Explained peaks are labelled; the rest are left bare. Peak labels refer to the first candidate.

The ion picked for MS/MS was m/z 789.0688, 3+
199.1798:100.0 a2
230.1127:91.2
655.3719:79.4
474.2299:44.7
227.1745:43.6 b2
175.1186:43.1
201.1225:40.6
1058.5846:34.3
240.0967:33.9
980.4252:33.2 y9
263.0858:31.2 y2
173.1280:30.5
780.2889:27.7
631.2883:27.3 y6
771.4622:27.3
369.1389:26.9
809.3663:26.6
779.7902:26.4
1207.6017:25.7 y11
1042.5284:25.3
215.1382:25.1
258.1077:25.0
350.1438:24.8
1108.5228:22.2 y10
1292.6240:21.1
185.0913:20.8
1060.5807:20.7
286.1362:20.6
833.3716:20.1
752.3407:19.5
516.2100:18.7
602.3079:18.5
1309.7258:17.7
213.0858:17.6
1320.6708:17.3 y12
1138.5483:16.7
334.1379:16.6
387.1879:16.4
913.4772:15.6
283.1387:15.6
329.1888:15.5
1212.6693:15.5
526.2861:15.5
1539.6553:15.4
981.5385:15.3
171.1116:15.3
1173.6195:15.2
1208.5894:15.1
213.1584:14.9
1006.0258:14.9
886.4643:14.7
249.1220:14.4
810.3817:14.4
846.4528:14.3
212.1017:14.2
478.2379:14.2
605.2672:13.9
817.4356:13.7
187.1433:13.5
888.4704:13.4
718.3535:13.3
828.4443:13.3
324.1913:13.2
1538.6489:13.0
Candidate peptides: {"LLEQEFADVIVKPHDPATVDE": "highly likely"}
Modified residues: none | Formula: C106H165N25O36 | Monoisotopic mass: 2364.1849 Da | Error: -0.1 ppm | Bond coverage: 7 of 20 | Protein match: Cornulin (CRNN, Q9UBG3) | Specificity: one end was not made by the enzyme | Stretches of unproven order: E3-V9, P13-D15, P16-V19, D20-E21

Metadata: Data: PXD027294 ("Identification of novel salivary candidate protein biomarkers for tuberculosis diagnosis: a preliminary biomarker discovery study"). The sample was prepared from Homo sapiens. Experimental condition: material: saliva. The protease used was trypsin. The instrument in this experiment was Q Exactive; ions were fragmented by HCD.